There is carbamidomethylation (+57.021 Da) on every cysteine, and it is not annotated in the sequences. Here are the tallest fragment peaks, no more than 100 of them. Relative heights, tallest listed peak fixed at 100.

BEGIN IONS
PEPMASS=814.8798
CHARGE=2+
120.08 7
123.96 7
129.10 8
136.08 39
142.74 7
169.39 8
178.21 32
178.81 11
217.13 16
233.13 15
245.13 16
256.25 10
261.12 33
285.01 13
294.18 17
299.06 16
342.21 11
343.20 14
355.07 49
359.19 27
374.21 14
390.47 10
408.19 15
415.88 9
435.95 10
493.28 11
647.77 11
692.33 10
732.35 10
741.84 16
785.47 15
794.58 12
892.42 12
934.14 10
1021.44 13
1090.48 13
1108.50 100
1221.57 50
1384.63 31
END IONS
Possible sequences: {"FPYLSEAESYGHTK": "99%"}
Calculated mass: 1627.7518 Da
Share of listed intensity explained: 57%
Precursor neutral mass: 1627.745 Da
Order taken from the database: F1-P2, A7-E8, S9-T13
Identified fragments: imm F (120.08), y1-H2O (129.10), imm Y (136.08), a2 (217.13), int(PY-CO) (233.13), b2 (245.13), int(PY) (261.12), int(PYL) (374.21), b3 (408.19), y6 (692.33), y13-H2O(2+) (732.35), b13(2+) (741.84), y8 (892.42), y9 (1021.44), y10-H2O (1090.48), y10 (1108.50), y11 (1221.57), y12 (1384.63)

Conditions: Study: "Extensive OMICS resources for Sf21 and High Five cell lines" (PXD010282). Species listed for the study: Spodoptera frugiperda and Trichoplusia ni. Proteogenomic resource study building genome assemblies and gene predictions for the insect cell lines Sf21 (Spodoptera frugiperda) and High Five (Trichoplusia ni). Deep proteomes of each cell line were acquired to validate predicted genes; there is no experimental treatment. Experimental condition: strain: High Five; material: cells; extract: tryptic peptides, high pH reversed-phase prefractionated; method: MaxQuant Andromeda peak list, HCD FTMS. Peptides were generated by digestion with trypsin. Fragments with a clear isotope pattern were recalculated as singly charged ions.